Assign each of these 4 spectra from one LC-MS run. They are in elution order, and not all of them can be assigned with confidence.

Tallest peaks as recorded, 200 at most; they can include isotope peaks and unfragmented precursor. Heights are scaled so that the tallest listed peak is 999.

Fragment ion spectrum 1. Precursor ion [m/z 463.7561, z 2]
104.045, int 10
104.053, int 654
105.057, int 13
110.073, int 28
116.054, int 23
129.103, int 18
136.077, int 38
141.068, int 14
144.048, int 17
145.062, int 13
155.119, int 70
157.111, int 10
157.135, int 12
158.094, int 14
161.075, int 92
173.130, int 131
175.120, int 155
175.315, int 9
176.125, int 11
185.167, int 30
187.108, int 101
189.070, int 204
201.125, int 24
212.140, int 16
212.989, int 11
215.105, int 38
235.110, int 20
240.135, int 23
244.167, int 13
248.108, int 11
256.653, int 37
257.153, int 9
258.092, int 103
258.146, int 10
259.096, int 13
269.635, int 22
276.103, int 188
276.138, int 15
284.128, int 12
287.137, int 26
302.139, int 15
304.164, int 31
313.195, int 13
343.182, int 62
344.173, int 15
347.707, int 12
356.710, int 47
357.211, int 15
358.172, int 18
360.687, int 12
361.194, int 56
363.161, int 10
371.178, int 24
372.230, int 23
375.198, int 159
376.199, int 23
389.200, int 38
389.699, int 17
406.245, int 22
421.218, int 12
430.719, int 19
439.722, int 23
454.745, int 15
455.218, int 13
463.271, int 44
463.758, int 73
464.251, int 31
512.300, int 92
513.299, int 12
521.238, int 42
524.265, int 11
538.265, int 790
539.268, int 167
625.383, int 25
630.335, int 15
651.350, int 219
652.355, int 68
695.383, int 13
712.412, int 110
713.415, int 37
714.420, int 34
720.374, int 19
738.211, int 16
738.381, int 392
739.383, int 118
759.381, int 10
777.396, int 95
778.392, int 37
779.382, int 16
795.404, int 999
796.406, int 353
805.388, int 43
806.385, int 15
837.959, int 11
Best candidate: DVSIHSLR - strong
Molecular formula: C39H67N13O13
Share of listed intensity explained: 14%
Peaks accounted for: {"175.120": "y1", "512.300": "y4", "256.653": "y4^2", "625.383": "y5", "313.195": "y5^2", "712.412": "y6", "356.710": "y6^2", "406.245": "y7^2", "215.105": "b2", "302.139": "b3", "157.111": "y1-H2O", "158.094": "y1-NH3", "695.383": "y6-NH3", "347.707": "y6-H2O^2", "284.128": "b3-H2O", "187.108": "a2", "463.758": "precursor^2", "110.073": "H immonium", "176.125": "y1 M+1", "257.153": "y4^2 M+1", "357.211": "y6^2 M+1", "513.299": "y4 M+1", "713.415": "y6 M+1", "714.420": "y6 M+2"}
Probably mixed in: MGSIYAER [z=2] - b2 189.070, b3 276.103, y2 304.164, y4 538.265, y5 651.350, y6 738.381, y7 795.404

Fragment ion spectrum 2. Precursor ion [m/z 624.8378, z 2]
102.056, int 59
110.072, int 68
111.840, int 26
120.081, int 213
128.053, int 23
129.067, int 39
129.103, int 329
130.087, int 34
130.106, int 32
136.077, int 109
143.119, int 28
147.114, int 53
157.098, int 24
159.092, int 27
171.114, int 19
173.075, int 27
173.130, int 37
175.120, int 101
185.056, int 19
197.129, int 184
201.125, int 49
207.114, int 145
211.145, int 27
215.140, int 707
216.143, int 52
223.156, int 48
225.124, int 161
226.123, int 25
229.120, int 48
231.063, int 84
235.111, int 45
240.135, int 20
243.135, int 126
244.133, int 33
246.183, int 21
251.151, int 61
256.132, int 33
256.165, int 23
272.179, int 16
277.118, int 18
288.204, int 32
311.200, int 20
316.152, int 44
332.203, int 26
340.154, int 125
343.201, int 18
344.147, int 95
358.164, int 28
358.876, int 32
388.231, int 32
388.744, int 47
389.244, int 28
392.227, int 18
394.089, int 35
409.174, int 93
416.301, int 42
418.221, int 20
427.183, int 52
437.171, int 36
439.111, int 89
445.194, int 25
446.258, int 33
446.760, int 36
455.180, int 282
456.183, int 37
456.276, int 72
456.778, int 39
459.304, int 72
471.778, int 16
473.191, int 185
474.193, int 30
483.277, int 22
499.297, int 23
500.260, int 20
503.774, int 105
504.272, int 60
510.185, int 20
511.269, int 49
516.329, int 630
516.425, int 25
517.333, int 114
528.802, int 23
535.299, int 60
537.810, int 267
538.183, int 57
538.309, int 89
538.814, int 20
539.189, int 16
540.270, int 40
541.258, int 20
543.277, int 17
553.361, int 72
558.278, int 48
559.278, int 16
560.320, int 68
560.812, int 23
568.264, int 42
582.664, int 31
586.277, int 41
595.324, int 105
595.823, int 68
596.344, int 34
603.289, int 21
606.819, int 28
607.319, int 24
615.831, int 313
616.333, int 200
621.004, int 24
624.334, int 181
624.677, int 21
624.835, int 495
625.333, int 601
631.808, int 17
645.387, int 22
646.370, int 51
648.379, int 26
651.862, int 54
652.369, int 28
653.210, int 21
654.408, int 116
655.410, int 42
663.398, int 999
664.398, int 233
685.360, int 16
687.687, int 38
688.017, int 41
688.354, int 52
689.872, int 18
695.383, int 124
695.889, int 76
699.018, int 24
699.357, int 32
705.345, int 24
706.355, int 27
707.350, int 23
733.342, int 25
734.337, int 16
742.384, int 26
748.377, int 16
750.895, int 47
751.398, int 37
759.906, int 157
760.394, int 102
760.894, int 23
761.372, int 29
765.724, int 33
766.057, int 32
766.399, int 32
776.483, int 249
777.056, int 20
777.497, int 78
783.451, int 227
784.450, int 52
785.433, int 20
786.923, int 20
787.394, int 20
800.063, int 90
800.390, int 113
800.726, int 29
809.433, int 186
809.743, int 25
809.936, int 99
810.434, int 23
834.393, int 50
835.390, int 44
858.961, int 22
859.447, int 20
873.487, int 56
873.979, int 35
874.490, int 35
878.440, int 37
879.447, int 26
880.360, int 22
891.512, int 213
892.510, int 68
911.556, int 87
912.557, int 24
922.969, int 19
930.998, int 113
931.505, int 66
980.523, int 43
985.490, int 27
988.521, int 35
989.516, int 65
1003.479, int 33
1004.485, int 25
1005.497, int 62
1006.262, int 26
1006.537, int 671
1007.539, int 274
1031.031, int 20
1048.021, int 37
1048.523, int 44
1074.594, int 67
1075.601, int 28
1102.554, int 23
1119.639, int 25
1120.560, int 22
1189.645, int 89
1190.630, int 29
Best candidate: EIDDLFGGRVK - very strong
Molecular formula: C55H89N15O18
Share of listed intensity explained: 56%
Peaks accounted for: {"147.114": "y1", "246.183": "y2", "459.304": "y4", "516.329": "y5", "663.398": "y6", "332.203": "y6^2", "776.483": "y7", "388.744": "y7^2", "891.512": "y8", "446.258": "y8^2", "1006.537": "y9", "503.774": "y9^2", "560.320": "y10^2", "243.135": "b2", "358.164": "b3", "473.191": "b4", "586.277": "b5", "733.342": "b6", "1102.554": "b10", "129.103": "y1-H2O", "130.087": "y1-NH3", "499.297": "y5-NH3", "646.370": "y6-NH3", "988.521": "y9-H2O", "989.516": "y9-NH3", "225.124": "b2-H2O", "340.154": "b3-H2O", "455.180": "b4-H2O", "568.264": "b5-H2O", "985.490": "b9-H2O", "102.056": "a1", "215.140": "a2", "445.194": "a4", "558.278": "a5", "705.345": "a6", "615.831": "precursor-H2O^2", "624.835": "precursor^2", "201.125": "internal ID-CO", "229.120": "internal ID", "231.063": "internal DD", "344.147": "internal IDD", "418.221": "internal FGGR", "120.081": "F immonium", "130.106": "y1-H2O M+1", "216.143": "a2 M+1", "389.244": "y7^2 M+1", "446.760": "y8^2 M+1", "456.183": "b4-H2O M+1", "474.193": "b4 M+1", "504.272": "y9^2 M+1", "517.333": "y5 M+1", "559.278": "a5 M+1", "616.333": "precursor-H2O^2 M+1", "625.333": "precursor^2 M+1", "664.398": "y6 M+1", "892.510": "y8 M+1", "1007.539": "y9 M+1"}

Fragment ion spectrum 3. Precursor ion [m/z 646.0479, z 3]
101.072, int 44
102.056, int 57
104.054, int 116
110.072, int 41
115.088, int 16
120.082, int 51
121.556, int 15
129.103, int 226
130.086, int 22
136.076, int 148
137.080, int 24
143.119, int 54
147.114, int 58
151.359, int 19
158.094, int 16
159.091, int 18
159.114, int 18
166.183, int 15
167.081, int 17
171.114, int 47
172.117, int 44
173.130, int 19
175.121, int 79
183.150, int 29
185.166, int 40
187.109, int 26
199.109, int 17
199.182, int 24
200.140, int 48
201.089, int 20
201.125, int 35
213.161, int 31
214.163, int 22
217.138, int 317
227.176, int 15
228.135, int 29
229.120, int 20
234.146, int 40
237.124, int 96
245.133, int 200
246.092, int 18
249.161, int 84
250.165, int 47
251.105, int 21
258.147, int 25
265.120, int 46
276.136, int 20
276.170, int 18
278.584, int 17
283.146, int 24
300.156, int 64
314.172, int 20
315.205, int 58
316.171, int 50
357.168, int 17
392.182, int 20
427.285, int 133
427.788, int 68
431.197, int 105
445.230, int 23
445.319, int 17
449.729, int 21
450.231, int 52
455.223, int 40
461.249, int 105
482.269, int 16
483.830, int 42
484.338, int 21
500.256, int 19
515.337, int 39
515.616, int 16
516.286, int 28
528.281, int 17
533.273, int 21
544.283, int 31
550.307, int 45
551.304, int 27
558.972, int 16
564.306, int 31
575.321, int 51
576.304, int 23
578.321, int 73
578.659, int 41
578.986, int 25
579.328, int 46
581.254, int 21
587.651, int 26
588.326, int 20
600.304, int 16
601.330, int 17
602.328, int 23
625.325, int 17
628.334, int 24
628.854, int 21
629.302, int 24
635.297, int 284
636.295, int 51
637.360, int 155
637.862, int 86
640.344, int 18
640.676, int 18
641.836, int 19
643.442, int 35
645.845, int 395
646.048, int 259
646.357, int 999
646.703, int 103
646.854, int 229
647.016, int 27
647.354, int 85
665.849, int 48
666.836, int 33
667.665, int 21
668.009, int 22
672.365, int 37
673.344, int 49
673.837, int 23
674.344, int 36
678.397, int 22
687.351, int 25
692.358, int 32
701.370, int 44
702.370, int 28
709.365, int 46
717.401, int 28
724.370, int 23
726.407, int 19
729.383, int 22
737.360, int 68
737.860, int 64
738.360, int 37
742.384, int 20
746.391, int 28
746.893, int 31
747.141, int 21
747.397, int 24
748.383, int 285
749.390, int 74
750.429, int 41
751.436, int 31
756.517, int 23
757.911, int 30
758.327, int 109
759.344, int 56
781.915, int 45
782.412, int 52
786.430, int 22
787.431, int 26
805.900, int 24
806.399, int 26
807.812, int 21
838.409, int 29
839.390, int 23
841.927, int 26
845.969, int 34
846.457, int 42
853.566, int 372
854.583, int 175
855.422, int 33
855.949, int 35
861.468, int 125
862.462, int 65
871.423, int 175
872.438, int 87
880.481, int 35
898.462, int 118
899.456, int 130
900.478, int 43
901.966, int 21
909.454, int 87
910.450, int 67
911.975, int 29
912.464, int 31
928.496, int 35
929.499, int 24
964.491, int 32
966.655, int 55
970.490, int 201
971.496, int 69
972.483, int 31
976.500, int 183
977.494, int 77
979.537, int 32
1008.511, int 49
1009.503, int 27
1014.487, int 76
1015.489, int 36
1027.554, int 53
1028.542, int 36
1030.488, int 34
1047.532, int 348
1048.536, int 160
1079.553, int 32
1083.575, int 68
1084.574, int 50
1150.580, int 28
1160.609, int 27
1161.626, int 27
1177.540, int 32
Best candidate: RVEDEELVLPLKQVIR - strong
Molecular formula: C86H150N24O26
Share of listed intensity explained: 16%
Peaks accounted for: {"175.121": "y1", "515.337": "y4", "756.517": "y6", "853.566": "y7", "427.285": "y7^2", "966.655": "y8", "483.830": "y8^2", "500.256": "b4", "629.302": "b5", "758.327": "b6", "871.423": "b7", "970.490": "b8", "1083.575": "b9", "158.094": "y1-NH3", "120.082": "b2-NH3^2", "646.048": "precursor^3", "101.072": "Q immonium", "102.056": "E immonium", "427.788": "y7^2 M+1", "971.496": "b8 M+1", "1084.574": "b9 M+1"}
Probably mixed in: MNKAELVAAVAEKTDMSK [z=3] - y1 147.114, y2 234.146, b2 246.092, b6 687.351, y6 709.365, b9 928.496, y9 1008.511, y10 1079.553, y11 1150.580

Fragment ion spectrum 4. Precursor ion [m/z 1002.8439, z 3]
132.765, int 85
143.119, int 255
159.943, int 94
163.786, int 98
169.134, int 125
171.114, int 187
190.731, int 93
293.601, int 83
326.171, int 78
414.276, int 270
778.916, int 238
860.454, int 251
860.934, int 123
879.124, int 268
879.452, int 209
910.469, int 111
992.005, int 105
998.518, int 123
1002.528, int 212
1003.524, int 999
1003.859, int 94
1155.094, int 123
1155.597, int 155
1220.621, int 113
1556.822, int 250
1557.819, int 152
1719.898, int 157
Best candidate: GLSDPVEGGNVYVYPFSIDHGFELPLGK - weak
Peaks accounted for: {"414.276": "y4", "1556.822": "y14", "778.916": "y14^2", "1719.898": "y15", "860.454": "y15^2", "1155.094": "y21^2", "171.114": "b2", "143.119": "a2", "1155.597": "y21^2 M+1", "1557.819": "y14 M+1"}

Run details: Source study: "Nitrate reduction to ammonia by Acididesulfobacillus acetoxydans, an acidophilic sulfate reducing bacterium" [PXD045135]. The sample analysed here came from Acididesulfobacillus acetoxydans. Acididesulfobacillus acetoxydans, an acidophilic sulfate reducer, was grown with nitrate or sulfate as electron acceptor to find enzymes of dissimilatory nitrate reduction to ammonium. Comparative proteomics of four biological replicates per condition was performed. Conditions of this sample: strain: DSM 29876; material: cells; medium: anoxic basal medium with glycerol and yeast extract; time: mid-exponential phase; treatment: nitrate as electron acceptor (20 mM nitrate). Digested with trypsin. The fragmentation method was HCD, and the measurements were made on Orbitrap Exploris 480.